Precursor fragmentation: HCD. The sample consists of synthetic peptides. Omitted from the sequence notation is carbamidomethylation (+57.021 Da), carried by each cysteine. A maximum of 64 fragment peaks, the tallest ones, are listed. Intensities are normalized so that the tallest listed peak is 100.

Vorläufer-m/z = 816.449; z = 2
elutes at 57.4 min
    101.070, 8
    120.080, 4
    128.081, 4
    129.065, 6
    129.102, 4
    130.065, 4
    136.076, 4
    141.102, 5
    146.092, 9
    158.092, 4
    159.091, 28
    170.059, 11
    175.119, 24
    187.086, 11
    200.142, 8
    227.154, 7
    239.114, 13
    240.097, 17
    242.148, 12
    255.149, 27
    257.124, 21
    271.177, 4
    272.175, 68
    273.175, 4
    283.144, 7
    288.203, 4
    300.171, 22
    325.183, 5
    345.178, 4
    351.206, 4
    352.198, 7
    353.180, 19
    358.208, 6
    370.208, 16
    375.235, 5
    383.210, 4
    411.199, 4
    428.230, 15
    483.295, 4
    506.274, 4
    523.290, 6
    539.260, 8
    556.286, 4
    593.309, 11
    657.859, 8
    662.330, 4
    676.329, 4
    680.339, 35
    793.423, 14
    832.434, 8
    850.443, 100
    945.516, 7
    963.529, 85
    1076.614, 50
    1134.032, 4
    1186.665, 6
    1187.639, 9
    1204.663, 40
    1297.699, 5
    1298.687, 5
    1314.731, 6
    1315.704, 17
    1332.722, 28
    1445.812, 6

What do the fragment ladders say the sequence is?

Since the precursor at m/z 816.449 has charge 2+, its neutral mass is 1630.883 Da.

From the C-terminus, the y series, with water plus one proton (19.018) as its origin:
y1 175.119: +156.101 = R
y2 288.203: +113.084 = L/I
y3 375.235: +87.032 = S
y4 506.274: +131.039 = M
y5 593.309: +87.035 = S
y6 680.339: +87.030 = S
y7 793.423: +113.084 = L/I
y8 850.443: +57.020 = G
y9 963.529: +113.086 = L/I
y10 1076.614: +113.085 = L/I
y11 1204.663: +128.049 = Q
y12 1332.722: +128.059 = Q
y13 1445.812: +113.090 = L/I
Remainder from the last y ion to MH+: 186.08 = W

b ions read from the N-terminal end; the starting point is a proton (1.007):
b2 300.171: +299.164 = a gap that may be L/I + W (this step gives no order)
b3 428.230: +128.059 = Q
b4 556.286: +128.056 = Q

Match: WIQQLLGLSSMSIR, calculated mass 1630.886 Da. Caveat: nothing in these steps tells L from I.

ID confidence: secure, 99%
Ions assigned: 850.44: y8 | 963.53: y9 | 272.18: a2 | 1076.61: y10 | 1204.66: y11 | 680.34: y6 | 159.09: imm(W) | 1332.72: y12 | 175.12: y1 | 300.17: b2 | 257.12: internal QQ | 1315.70: y12-NH3 | 370.21: internal IQQ | 428.23: b3 | 793.42: y7 | 242.15: internal IQ | 593.31: y5 | 1187.64: y11-NH3 | 832.43: y8-H2O | 657.86: y12-H2O 2+ | 539.26: b4-NH3 | 101.07: imm(Q) | 945.52: y9-H2O | 1186.67: y11-H2O | 1314.73: y12-H2O | 1445.81: y13 | 358.21: y3-NH3 | 375.24: y3 | 411.20: b3-NH3 | 483.30: internal IQQL | 506.27: y4 | 345.18: internal GLSS | 556.29: b4 | 271.18: y2-NH3 | 662.33: y6-H2O | 288.20: y2 | 158.09: y1-NH3